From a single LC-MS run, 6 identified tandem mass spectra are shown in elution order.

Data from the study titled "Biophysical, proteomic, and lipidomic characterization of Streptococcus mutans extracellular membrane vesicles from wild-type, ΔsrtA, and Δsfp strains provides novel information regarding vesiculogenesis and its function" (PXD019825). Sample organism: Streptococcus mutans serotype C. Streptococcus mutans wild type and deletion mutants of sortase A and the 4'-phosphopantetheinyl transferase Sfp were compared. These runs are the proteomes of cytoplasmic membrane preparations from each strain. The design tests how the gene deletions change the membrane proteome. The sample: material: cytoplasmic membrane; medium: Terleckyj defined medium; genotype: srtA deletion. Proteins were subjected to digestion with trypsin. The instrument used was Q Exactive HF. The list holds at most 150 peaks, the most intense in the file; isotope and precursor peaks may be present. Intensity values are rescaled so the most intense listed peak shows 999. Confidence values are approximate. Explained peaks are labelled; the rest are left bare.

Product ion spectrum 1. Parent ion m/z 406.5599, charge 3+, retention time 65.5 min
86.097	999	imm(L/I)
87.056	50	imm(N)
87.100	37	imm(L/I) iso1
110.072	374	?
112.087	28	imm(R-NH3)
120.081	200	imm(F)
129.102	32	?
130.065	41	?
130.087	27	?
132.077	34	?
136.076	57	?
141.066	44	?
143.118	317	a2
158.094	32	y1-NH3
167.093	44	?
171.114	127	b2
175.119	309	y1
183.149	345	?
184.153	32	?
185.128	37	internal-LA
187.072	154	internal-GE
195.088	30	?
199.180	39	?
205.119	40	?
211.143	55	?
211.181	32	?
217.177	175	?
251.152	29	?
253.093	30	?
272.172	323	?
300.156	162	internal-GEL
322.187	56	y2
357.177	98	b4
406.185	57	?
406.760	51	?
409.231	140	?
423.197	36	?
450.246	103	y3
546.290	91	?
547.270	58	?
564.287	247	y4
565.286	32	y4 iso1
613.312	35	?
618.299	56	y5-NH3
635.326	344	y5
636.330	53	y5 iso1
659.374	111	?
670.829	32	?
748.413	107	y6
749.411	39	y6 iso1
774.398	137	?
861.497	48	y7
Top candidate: AVGELLANQFR
Probability: 99%
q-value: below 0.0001 | Order not shown by the fragments: A1-V2, G3-E4

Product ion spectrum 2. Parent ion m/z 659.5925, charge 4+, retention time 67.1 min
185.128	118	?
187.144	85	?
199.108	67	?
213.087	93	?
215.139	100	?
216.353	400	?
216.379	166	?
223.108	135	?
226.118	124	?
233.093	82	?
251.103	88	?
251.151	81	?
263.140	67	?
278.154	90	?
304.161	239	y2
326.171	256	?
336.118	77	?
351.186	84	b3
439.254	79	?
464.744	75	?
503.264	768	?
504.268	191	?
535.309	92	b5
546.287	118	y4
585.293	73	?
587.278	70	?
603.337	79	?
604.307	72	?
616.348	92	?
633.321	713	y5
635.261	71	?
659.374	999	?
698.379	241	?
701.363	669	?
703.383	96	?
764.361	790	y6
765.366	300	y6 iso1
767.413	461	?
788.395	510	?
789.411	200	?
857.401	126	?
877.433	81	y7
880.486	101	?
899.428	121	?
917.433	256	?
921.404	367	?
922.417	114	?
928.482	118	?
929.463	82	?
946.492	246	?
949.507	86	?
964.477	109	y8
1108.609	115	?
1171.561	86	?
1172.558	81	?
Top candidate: HRGALVSIDTGKATTYSIMSIEER
Probability: 90%
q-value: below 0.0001 | Order not shown by the fragments: H1-G3, A4-L5, V6-Y16, I21-E22, E23-R24
Apparently also in the isolation window: ADGNKVIFTLESPTPQMK, charge 3, m/z 659.34; its peaks: y2 278.154 | y4 503.264 | y5 604.307 | b7 698.379 | y6 701.363 | y7 788.395 | y8 917.433 | b9 946.492

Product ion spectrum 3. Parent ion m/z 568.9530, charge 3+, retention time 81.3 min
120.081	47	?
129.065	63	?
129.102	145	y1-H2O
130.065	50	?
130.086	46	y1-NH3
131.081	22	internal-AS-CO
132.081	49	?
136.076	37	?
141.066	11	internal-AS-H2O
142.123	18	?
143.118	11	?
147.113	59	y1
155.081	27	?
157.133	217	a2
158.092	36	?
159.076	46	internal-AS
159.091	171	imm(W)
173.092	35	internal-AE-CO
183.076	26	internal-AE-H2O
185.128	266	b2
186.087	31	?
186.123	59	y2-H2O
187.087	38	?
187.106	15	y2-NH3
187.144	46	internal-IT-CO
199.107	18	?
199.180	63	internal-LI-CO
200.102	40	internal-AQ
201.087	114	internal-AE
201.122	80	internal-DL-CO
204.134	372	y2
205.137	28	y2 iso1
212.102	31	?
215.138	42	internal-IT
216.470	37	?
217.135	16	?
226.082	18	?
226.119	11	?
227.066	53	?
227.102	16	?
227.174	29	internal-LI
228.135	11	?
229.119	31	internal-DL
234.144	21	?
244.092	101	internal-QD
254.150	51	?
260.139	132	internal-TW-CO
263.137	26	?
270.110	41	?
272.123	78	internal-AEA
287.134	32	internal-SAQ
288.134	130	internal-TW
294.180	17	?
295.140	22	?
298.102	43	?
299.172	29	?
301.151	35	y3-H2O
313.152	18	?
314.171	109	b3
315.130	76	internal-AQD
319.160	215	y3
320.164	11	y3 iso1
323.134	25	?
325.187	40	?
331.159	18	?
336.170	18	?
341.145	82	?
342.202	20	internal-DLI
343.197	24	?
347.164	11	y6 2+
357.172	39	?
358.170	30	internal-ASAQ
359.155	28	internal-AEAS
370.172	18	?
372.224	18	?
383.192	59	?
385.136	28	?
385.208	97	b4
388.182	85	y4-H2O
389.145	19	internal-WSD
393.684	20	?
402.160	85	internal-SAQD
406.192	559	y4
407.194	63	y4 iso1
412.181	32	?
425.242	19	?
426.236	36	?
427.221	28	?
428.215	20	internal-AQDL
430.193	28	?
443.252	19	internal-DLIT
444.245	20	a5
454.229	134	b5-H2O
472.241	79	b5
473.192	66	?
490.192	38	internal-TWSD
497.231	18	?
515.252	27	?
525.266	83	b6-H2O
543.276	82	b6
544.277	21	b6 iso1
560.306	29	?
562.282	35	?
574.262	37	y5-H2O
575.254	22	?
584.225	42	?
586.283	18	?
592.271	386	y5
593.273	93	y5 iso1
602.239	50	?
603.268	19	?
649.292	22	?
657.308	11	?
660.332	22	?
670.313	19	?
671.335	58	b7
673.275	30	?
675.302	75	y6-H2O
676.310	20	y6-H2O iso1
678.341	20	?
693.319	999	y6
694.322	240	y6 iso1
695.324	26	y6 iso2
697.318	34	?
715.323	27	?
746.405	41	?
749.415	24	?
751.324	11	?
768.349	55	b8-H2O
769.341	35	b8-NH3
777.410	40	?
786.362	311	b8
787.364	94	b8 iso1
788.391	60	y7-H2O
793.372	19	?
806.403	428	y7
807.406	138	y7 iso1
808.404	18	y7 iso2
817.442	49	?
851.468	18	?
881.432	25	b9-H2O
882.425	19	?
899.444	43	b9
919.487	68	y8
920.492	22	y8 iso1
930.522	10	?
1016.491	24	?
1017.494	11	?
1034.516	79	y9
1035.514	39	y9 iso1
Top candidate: LAEASAQDLITWSDGK
Probability: 99%
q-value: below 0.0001 | Order not shown by the fragments: L1-A2
Apparently also in the isolation window: TKEFATVLAALNVDSK, charge 3, m/z 569.65; its peaks: y2 234.144 | y5 562.282 | b6 678.341 | y7 746.405 | b7 777.410 | y8 817.442 | y9 930.522

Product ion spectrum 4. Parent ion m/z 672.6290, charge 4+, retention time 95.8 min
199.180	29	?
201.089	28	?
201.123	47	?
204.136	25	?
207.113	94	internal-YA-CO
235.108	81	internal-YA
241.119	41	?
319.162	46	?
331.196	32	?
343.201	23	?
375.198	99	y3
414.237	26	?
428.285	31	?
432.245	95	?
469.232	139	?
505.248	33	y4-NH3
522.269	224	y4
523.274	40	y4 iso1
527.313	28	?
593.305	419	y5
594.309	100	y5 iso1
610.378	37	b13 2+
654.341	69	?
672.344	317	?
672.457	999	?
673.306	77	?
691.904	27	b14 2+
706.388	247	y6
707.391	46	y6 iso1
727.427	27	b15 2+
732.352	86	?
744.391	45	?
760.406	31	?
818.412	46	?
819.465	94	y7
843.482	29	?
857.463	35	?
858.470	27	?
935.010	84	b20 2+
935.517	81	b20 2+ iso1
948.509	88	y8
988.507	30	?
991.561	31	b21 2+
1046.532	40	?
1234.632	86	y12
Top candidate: AKKPLILAGGGVNYAGASAELIAFAER
Probability: 90%
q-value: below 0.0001 | Order not shown by the fragments: A1-N13, G16-A19, A25-R27

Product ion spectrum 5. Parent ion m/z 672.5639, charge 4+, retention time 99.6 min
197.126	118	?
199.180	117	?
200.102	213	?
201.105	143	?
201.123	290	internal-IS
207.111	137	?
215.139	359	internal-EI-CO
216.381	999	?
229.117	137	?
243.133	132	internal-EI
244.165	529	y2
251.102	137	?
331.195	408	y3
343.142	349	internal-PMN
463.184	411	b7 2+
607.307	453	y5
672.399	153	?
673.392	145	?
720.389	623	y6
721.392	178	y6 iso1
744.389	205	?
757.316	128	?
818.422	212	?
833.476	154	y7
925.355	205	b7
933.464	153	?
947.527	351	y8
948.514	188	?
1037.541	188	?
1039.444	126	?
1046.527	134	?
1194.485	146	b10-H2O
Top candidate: HFNHEMEISSWGGPMNILEFSPK
Probability: 90%
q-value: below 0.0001 | Order not shown by the fragments: H1-E7, I8-M15, E19-F20, P22-K23

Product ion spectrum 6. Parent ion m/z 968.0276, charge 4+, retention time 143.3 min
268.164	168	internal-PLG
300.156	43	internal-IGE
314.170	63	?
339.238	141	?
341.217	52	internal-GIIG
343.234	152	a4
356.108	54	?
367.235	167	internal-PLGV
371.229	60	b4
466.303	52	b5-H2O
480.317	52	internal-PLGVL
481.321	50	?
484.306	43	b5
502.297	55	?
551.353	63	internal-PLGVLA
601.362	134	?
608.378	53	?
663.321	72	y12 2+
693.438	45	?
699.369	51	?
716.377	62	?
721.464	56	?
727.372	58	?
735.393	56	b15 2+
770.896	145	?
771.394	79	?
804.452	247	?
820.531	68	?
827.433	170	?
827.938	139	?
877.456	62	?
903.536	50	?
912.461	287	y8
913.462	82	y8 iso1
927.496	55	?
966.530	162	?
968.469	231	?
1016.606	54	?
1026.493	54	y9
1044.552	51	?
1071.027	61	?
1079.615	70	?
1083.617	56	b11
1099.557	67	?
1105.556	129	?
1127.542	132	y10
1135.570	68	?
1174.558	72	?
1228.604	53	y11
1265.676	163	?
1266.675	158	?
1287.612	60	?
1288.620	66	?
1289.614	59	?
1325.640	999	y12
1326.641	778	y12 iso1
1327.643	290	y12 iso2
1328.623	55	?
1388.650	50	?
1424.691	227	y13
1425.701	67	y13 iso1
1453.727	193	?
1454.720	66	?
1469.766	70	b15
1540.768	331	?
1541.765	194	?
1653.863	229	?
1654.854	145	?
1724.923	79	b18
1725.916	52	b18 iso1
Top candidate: TVGIIGEDKVAGSIEIAAPLGVLAGIVPTTNPTSTTMFK
Probability: 90%
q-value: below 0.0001 | Order not shown by the fragments: T1-I4, G6-A11, G12-E15, I16-A18, P19-I26, P32-K39
Apparently also in the isolation window: LAEEDPTFRVETNVETGETVISGMGELHLDVLVDR, charge 4, m/z 968.48; its peaks: b3 314.170 | y4 502.297 | y8 966.530 | y9 1079.615 | y14 1540.768 | y15 1653.863